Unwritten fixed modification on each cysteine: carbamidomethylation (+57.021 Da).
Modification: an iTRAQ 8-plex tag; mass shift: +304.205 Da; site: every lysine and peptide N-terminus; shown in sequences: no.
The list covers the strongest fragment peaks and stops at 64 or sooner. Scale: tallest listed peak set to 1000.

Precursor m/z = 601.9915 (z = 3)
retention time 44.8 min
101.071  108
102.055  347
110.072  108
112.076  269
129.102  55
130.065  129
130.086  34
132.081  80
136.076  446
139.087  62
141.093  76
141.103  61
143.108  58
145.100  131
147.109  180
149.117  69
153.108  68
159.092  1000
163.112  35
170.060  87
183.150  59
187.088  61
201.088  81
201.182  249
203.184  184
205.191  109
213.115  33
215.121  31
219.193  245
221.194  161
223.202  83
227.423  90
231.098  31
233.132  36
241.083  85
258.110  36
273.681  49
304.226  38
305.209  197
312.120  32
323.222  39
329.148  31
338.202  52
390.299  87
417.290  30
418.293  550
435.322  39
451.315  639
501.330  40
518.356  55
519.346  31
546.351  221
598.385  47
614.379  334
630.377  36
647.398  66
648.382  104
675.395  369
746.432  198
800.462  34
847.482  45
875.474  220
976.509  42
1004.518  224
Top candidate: LQEAEEWYK
ID confidence: almost certain
Other contenders: none in contention
Mods: only the fixed ones
Elemental formula: C69[13C]14H126N18[15N]2O24
Intensity explained: 59%
Cleavages seen: 8 of 8
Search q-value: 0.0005
Precursor neutral mass: 1802.953 Da
Specificity: one end was not made by the enzyme
Residues the ladder does not order: none
Annotated peaks:
451.315,y1+
614.379,y2+
800.462,y3+
418.293,b1+
546.351,b2+
675.395,b3+
746.432,b4+
875.474,b5+
1004.518,b6+
390.299,a1+
518.356,a2+
647.398,a3+
847.482,a5+
201.088,internal EA
101.071,immonium Q
102.055,immonium E
136.076,immonium Y
159.092,immonium W
305.209,cleaved tag

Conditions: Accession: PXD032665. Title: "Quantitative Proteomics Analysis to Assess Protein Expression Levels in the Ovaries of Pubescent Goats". The sample originates from Capra hircus. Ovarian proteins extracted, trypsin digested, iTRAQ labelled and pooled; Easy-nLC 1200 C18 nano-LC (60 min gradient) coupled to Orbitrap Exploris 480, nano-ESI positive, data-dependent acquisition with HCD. The sample: strain: Anhui white goat; material: ovary; itraq mix: prepubertal and pubertal ovaries. Protein cleavage by trypsin.